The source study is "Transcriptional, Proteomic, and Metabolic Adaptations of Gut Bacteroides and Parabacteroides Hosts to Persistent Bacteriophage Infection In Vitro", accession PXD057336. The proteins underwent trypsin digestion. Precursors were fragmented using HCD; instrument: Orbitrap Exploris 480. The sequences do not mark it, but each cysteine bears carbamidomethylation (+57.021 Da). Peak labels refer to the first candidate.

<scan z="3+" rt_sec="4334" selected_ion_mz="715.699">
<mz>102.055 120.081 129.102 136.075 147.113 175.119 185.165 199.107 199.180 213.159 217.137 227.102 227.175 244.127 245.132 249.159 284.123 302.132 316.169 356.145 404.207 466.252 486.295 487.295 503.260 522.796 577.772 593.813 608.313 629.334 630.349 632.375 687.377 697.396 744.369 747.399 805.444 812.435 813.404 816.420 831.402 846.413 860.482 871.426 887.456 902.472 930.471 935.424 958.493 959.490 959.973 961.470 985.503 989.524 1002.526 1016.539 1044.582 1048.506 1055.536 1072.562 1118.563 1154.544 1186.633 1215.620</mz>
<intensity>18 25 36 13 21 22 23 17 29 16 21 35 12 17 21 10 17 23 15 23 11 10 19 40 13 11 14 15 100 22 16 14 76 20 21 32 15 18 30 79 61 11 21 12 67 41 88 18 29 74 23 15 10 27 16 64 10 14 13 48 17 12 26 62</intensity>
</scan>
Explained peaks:
* 147.113 = y1 +K
* 632.375 = y5
* 747.399 = y6 +D
* 860.482 = y7 +L
* 989.524 = y8 +E
* 1118.563 = y9 +E
* 1215.620 = y10 +P
* 608.313 = y10^2
* 744.369 = b6
* 831.402 = b7 +S
* 930.471 = b8 +V
* 129.102 = y1-H2O
* 902.472 = a8
* 284.123 = int(VDS-H2O)
* 302.132 = int(VDS)
* 356.145 = int(PEE)
* 102.055 = imm E
First choice: LRMEVDSVPEELDEISRK
Confidence: confident, 98%
Other contenders: -
Modified residues: none
Formula: C90H153N25O33S
Calculated monoisotopic mass: 2144.0783 Da
Matched intensity: 35%
Cleavages seen: 9 of 17
Precursor neutral mass: 2144.075 Da
Likely co-fragmented peptide: LLNERGEFLNAAEGNEVLR, charge 3, m/z 715.38; its peaks: y1 175.119, b2 227.175, y6 687.377, y7 816.420, y8 887.456, y9 958.493, b8 959.490